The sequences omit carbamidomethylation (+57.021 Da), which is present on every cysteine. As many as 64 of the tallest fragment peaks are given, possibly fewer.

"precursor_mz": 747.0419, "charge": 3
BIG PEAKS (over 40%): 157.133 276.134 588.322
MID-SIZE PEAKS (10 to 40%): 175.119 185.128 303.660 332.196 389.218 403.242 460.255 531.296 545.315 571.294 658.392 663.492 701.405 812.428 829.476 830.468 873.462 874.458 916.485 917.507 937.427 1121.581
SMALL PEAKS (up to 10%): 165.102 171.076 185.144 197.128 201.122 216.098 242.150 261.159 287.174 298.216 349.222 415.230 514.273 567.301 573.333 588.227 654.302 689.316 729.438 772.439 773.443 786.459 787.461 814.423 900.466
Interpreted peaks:
y1 175.12
y3 403.24
y4 531.30
y5 588.32
y6 701.41
y7 772.44
y8 829.48
y8++ 415.23
y9 916.49
b2 185.13
b3 332.20
b4 460.26
b5 573.33
b8 873.46
y2-NH3++ 165.10
y4-NH3 514.27
y5-NH3 571.29
y8-NH3 812.43
a2 157.13
SGA internal 216.10
QL internal 242.15
IF internal 261.16
FQ internal 276.13
IFQ internal 389.22
b8 13C 874.46
Sequence: AIFQLENGFDSTSGALGQGK[Carbamyl]R - probable, 90%
Mods: carbamylation on K20; Calculated monoisotopic mass: 2238.1029 Da; Precursor mass error: +0.4 ppm; Protein match: Porin (JAO13_04185, A0A8I1AM16); Observed mass: 2238.104 Da

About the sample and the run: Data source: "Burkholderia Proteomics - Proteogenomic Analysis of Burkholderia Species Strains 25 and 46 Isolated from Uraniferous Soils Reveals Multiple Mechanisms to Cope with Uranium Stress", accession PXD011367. Organism(s): Burkholderia sp. H5.7(2011). Sample details: strain: SRS-46; genome: SAMN08567954; material: cells; treatment: untreated (no uranium); dose: 0 µM uranium; time: 1 day; medium: 4 M medium with 0.04% yeast extract. Enzyme: trypsin. Measurements were performed with Q Exactive as the instrument.